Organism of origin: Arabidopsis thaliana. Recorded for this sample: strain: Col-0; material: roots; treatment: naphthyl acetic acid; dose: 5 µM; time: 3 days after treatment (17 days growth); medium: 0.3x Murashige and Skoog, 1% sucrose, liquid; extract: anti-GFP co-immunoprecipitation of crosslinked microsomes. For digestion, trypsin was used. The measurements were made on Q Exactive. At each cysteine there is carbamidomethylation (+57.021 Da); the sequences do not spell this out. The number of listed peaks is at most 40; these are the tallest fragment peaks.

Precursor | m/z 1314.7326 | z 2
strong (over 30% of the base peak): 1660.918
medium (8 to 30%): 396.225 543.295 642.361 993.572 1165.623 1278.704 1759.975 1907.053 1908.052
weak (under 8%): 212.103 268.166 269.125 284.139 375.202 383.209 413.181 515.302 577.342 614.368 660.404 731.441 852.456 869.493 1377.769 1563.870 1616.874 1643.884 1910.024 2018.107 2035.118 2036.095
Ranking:
1) VLNPGLQFVPWVIGDYVAGTLTLR (prob. 90%)
PTMs: none
Formula: C125H194N30O32
Precursor mass error: +1.2 ppm
Intensity explained: 93%
Cleavages seen: 11 of 23
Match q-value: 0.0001
From protein: Hypersensitive-induced response protein 3 (HIR3, Q9SRH6)
Location: 27-50
Species: Arabidopsis thaliana
Precursor neutral mass: 2627.451 Da
Residues the ladder does not order: V1-L6, G14-D15, Y16-V17, G19-R24
Assigned peaks: y15 1660.918; y9 993.572; int. PGLQ 396.225; int. PGLQF 543.295; int. PGLQFV 642.361; y11 1165.623; y17 iso1 1908.052; y16 1759.975; y12 1278.704; y17 1907.053; int. PGL 268.166; b8 869.493; y13 1377.769; y15-NH3 1643.884; int. PW 284.139; y7 731.441; y18 2035.118; int. VPW 383.209; int. QFV 375.202; int. NP 212.103; y14 1563.870; y6 660.404; b8-NH3 852.456; b6-NH3 577.342; y18-NH3 2018.107; int. NPG 269.125